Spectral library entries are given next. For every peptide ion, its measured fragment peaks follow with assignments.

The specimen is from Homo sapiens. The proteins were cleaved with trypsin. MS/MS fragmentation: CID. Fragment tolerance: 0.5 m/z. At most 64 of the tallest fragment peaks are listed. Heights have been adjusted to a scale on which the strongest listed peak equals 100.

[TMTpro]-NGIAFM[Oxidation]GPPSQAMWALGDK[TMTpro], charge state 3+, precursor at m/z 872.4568
419.26 5 b1
451.33 27 y1
565.32 4
566.35 27 y2
567.43 4 y2 M+1
589.39 14 b3
605.35 8 y3-H2O
622.42 7
623.36 100 y3
624.39 18 y3 M+1
651.39 4
660.39 12 b4
669.31 5
701.81 4 b11-H2O 2+
726.41 6
736.43 29 y4
737.37 10 y4 M+1
746.32 31 b12 2+
746.86 13
770.83 7
790.40 5
802.93 7
803.45 4
806.47 7
807.47 31 y5 or b5
808.39 7
811.94 18 b13 2+
831.36 6 y13 2+
831.83 5
854.49 6
855.26 5
860.25 5
860.70 6
861.10 4
896.38 4
904.86 26 y14 2+ or b14 2+
905.39 20
926.40 6
931.36 4
931.91 9 b15-H2O 2+ or b15-NH3 2+
940.41 65 b15 2+
940.94 56
941.51 14
954.49 22 b6
973.88 5
974.43 5
974.97 5
987.85 6
988.50 5
993.55 10 y6
994.51 5
996.95 32 b16 2+
997.49 26
998.07 5
1011.49 20 b7
1012.56 5 b7 M+1
1014.02 4 y16 2+
1025.44 16
1025.97 18 b17 2+
1039.46 4
1195.60 5 y8
1220.57 4
1420.69 4 b11
1622.76 5 b13
Est. probability: 0.99

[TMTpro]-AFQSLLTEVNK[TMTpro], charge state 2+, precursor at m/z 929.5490
376.18 46 b1
451.29 34 y1
523.31 30 b2
524.28 13 b2 M+1
565.30 82 y2
566.27 28 y2 M+1
651.35 42 b3
652.36 21 b3 M+1
664.40 57 y3
665.43 35
738.36 32 b4
739.40 23
741.25 22
793.45 31 y4
794.43 21
815.42 16
833.48 18 b5-H2O
834.51 20 b5-NH3
851.39 48 b5
852.46 52
876.84 19
894.50 78 y5
895.47 67
911.89 13
912.37 15
914.19 17
918.28 15
920.99 61
921.47 81 precursor-NH3 2+
964.52 47 b6
965.51 76
966.57 19
1007.54 43 y6
1008.56 54
1065.55 17 b7
1066.54 32
1110.03 25
1110.48 40
1110.95 20
1120.62 22 y7
1121.70 29
1176.61 16 b8-H2O
1177.63 25 b8-NH3
1194.68 20 b8
1195.65 60
1207.73 20 y8
1208.71 36
1293.72 21 b9
1294.67 75
1319.62 13
1336.67 23
1408.72 43
1483.75 59
1554.80 13
1629.89 29
1697.87 33
1698.84 49
1699.88 30
1700.93 24
1701.91 55
1702.91 77
1703.90 100
1704.86 53
1705.98 14
Est. probability: 0.99